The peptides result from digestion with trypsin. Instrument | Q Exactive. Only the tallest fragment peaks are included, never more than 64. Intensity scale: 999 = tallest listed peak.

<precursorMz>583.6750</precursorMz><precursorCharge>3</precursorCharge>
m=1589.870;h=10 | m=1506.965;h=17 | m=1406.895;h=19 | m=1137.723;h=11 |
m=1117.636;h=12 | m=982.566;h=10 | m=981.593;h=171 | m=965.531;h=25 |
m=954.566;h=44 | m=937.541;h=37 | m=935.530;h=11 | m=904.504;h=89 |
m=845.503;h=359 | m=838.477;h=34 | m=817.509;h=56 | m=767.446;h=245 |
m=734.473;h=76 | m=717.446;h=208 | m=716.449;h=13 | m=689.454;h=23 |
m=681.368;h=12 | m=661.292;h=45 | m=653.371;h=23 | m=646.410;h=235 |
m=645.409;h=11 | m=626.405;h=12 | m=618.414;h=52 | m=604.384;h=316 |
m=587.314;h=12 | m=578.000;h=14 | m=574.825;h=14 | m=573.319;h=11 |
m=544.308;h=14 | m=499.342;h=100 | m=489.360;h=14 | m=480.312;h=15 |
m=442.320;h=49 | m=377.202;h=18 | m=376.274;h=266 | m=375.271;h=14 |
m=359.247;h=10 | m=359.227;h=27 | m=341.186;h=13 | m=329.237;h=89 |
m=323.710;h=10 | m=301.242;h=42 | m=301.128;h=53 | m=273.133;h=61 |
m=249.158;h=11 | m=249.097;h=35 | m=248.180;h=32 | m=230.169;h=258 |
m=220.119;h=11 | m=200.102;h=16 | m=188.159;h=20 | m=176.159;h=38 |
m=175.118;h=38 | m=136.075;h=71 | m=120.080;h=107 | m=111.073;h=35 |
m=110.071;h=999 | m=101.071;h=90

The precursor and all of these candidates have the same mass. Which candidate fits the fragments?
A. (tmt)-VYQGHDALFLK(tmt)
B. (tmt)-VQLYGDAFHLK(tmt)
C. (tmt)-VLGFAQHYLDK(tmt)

Answer: C
A count of matched b and y ions gives 3 for A, 3 for B and 12 for C.

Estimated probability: 99%
Explained peaks:
m/z 110.071: immonium H
m/z 845.503: b6
m/z 604.384: y3
m/z 376.274: y1
m/z 230.169: tag ion
m/z 767.446: y4
m/z 646.410: b4
m/z 717.446: b5
m/z 120.080: immonium F
m/z 499.342: b3
m/z 101.071: immonium Q
m/z 329.237: b1
m/z 904.504: y5
m/z 136.075: immonium Y
m/z 273.133: int HY-CO
m/z 817.509: a6
m/z 301.128: int HY
m/z 618.414: a4
m/z 442.320: b2
m/z 954.566: a7
m/z 301.242: a1
m/z 111.073: immonium H M+1
m/z 965.531: b7-NH3
m/z 689.454: a5
m/z 200.102: int AQ
m/z 578.000: parent-NH3^3+
m/z 573.319: b8^2+
m/z 359.247: y1-NH3
m/z 982.566: b7